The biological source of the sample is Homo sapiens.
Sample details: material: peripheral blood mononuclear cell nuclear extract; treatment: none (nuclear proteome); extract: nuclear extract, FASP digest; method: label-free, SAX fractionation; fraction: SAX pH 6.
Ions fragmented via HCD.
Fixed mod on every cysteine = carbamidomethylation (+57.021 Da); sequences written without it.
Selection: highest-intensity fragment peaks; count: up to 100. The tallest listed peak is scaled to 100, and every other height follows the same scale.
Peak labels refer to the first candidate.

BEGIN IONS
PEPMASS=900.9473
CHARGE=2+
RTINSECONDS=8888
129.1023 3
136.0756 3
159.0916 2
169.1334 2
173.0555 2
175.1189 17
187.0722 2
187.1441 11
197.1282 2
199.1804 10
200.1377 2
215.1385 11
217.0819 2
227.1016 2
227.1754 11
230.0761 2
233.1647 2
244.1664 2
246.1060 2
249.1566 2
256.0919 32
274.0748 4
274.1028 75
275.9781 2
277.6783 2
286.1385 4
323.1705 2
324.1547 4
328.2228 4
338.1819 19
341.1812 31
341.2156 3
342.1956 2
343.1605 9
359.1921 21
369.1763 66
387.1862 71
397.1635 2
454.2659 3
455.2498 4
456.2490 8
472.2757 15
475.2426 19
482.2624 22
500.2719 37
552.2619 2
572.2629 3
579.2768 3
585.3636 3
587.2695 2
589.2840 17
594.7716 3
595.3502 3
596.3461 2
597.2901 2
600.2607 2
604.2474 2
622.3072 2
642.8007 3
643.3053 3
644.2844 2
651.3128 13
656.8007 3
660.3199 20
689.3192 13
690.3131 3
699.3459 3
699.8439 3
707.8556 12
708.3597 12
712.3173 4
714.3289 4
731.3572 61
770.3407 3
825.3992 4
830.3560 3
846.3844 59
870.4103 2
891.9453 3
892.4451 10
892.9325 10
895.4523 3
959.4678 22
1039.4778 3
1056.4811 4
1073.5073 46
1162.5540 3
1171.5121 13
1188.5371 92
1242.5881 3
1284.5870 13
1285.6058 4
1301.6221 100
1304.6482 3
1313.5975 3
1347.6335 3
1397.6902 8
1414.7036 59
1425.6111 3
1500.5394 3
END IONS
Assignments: 175.1189 is y(1) +R, 338.1819 is y(2) +Y, 475.2426 is y(3) +H, 589.2840 is y(4) +N, 660.3199 is y(5) +A, 731.3572 is y(6) +A, 846.3844 is y(7) +D, 959.4678 is y(8) +L, 1073.5073 is y(9) +N, 1188.5371 is y(10) +D, 594.7716 is y(10)++, 1301.6221 is y(11) +L, 651.3128 is y(11)++, 1414.7036 is y(12) +I, 707.8556 is y(12)++, 173.0555 is b(2) +GD, 274.1028 is b(3) +T, 387.1862 is b(4) +I, 500.2719 is b(5) +I, 714.3289 is y(6)-NH3, 1056.4811 is y(9)-NH3, 1171.5121 is y(10)-NH3, 1284.5870 is y(11)-NH3, 642.8007 is y(11)-NH3++, 1397.6902 is y(12)-NH3, 699.3459 is y(12)-NH3++, 256.0919 is b(3)-H2O, 369.1763 is b(4)-H2O, 482.2624 is b(5)-H2O, 595.3502 is b(6)-H2O, 825.3992 is b(8)-NH3, 246.1060 is a(3), 359.1921 is a(4), 472.2757 is a(5), 891.9453 is prec-H2O++, 187.0722 is int DA, 187.1441 is int TI-CO, 197.1282 is int TI-H2O, 199.1804 is int II-CO, 215.1385 is int TI, 217.0819 is int DT, 227.1754 is int II, 230.0761 is int DN, 328.2228 is int TII, 343.1605 is int LDN, 136.0756 is imm(Y), 643.3053 is y(11)-NH3++ isotope, 699.8439 is y(12)-NH3++ isotope, 708.3597 is y(12)++ isotope
Top hit: GDTIILDNLDAANHYR (very high, 99%)
Modifications: none | Molecular formula: C77H121N23O27 | Calculated monoisotopic mass: 1799.8802 Da | Cleavages seen: 14 of 15 | Taxon: Homo sapiens | Residues the ladder does not order: G1-D2